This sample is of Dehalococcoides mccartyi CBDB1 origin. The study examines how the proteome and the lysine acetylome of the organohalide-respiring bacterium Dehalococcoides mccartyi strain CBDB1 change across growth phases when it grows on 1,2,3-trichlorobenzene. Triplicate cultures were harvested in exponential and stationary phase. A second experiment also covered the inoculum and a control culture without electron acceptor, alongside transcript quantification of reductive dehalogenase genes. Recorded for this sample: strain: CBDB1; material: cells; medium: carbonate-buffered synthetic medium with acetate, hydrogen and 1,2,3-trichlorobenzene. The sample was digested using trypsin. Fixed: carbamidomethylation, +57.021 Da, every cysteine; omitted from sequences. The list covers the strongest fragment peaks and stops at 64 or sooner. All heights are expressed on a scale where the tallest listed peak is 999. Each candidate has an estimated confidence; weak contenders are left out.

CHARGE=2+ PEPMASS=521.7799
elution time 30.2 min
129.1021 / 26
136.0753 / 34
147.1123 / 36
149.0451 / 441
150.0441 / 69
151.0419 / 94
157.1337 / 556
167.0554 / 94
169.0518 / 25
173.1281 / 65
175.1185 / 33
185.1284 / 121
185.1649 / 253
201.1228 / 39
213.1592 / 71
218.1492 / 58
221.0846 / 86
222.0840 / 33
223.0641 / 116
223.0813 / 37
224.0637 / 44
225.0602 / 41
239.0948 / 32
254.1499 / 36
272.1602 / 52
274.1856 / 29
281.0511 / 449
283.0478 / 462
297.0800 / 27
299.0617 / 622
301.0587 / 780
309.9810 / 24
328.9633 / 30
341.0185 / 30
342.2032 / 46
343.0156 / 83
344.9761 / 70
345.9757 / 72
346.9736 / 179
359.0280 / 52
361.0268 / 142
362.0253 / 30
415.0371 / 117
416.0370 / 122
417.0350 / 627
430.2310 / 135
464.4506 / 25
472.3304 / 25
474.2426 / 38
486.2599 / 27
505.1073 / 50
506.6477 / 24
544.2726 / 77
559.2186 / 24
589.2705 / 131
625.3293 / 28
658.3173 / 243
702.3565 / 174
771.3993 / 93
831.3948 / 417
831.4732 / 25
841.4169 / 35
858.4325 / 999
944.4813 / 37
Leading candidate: AISLNNPDAK
Confidence: very strong, 99%
Mods: none
Formula: C44H75N13O16
Monoisotopic mass: 1041.5455 Da
Precursor error: -0.2 ppm
Bond coverage: 8 of 9
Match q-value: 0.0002
Measured neutral mass: 1041.545 Da
What each peak is:
129.10  y1-H2O
147.11  y1
157.13  a2
185.13  b2
201.12  y2-NH3
218.15  y2
254.15  b3-H2O
272.16  b3
430.23  y4
486.26  y9(2+)
544.27  y5
658.32  y6
771.40  y7
841.42  y8-NH3
858.43  y8
Probably co-isolated: VIEIDNQGR (2+), giving y1 175.12, b2 213.16, b3 342.20, y4 474.24, y5 589.27, y6 702.36, y7 831.39, y8 944.48